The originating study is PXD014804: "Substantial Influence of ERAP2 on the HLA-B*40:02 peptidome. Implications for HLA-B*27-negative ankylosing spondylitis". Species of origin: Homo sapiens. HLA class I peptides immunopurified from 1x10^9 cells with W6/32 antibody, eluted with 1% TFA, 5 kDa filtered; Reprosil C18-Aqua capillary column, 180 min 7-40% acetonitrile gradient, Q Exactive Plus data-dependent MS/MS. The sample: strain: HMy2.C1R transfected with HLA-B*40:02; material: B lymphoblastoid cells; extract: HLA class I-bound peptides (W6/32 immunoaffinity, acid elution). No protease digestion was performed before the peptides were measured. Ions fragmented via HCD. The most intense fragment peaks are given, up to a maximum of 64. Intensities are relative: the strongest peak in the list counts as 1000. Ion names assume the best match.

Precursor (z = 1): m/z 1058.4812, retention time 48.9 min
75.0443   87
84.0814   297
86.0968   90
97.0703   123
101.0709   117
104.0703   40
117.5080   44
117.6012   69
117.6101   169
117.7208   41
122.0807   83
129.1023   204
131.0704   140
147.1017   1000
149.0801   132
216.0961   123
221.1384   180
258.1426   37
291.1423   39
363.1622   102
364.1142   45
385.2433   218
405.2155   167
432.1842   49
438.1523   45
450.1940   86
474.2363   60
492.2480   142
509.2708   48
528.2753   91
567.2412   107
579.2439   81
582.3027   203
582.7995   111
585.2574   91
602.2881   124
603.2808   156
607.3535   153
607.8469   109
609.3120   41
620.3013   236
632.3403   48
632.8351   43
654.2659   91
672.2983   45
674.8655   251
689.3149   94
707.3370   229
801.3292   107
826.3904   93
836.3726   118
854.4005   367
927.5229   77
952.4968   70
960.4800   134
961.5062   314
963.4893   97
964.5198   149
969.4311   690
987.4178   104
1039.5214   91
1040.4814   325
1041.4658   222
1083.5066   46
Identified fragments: {"84.0814": "Imm-K-NH3", "101.0709": "Imm-Q", "258.1426": "b2", "405.2155": "b3", "450.1940": "internal-FSQS", "474.2363": "b4-H2O", "492.2480": "b4", "567.2412": "y5", "602.2881": "b5-H2O", "603.2808": "b5-NH3", "620.3013": "b5", "654.2659": "y6", "689.3149": "b6-H2O", "707.3370": "b6", "801.3292": "y7", "854.4005": "b7", "969.4311": "b8", "1040.4814": "precursor-H2O", "1041.4658": "precursor-NH3"}
Putative peptide: KEFSQSFDA
Probability correct: 99%
Modifications: none | Molecular formula: C47H67N11O17 | Calculated mass: 1057.4716 Da | Backbone bonds with an ion: 7 of 8 | From protein: Ubiquitin carboxyl-terminal hydrolase isozyme L5 (UCHL5, Q9Y5K5) | Position in protein: 115-123 | Precursor neutral mass: 1057.474 Da | Stretches of unproven order: K1-E2